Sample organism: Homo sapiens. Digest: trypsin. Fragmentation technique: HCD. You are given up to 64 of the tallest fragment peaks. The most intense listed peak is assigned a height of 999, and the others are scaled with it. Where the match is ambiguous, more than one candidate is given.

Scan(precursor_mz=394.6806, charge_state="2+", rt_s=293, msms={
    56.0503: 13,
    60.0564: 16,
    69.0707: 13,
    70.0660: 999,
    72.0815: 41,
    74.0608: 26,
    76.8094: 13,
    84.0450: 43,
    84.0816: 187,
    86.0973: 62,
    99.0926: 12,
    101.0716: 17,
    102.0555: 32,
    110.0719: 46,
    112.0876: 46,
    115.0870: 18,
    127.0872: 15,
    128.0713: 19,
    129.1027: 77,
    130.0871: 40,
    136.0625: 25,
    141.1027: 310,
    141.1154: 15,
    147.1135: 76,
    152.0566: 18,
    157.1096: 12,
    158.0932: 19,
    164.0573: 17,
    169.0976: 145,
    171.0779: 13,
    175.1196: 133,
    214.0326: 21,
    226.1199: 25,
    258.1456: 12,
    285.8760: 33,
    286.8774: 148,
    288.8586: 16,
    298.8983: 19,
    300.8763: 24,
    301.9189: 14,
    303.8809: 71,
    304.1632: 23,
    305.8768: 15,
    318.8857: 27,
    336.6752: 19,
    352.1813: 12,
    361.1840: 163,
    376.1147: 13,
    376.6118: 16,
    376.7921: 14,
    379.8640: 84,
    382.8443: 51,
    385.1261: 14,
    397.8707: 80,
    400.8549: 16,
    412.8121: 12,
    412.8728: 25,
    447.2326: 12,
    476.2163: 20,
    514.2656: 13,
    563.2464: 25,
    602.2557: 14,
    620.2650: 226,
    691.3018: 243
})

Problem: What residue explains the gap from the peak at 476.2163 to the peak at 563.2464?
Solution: The spacing of 87.0301 matches serine (S), whose residue mass is 87.0320.

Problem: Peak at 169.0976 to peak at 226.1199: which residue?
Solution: Difference 57.0223, in line with glycine (G) (residue mass 57.0215).

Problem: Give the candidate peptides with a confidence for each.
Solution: PAGSDGER (confidence 99%)

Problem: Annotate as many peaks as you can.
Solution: 175.1196: y1 | 304.1632: y2 | 361.1840: y3 | 476.2163: y4 | 563.2464: y5 | 620.2650: y6 | 691.3018: y7 | 169.0976: b2 | 226.1199: b3 | 157.1096: y1-H2O | 158.0932: y1-NH3 | 602.2557: y6-H2O | 141.1027: a2 | 70.0660: imm(P) | 84.0450: imm(E-H2O) | 102.0555: imm(E) | 112.0876: imm(R-NH3)

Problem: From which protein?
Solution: Heterogeneous nuclear ribonucleoprotein U-like protein 2 (HNRNPUL2, Q1KMD3), residues 190 to 197.

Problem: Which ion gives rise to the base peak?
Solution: Peak at m/z 70.0660, assigned imm(P): the immonium ion of proline.

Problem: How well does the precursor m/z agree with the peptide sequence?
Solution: Compared with the calculated m/z (394.6803), the error amounts to +0.8 ppm.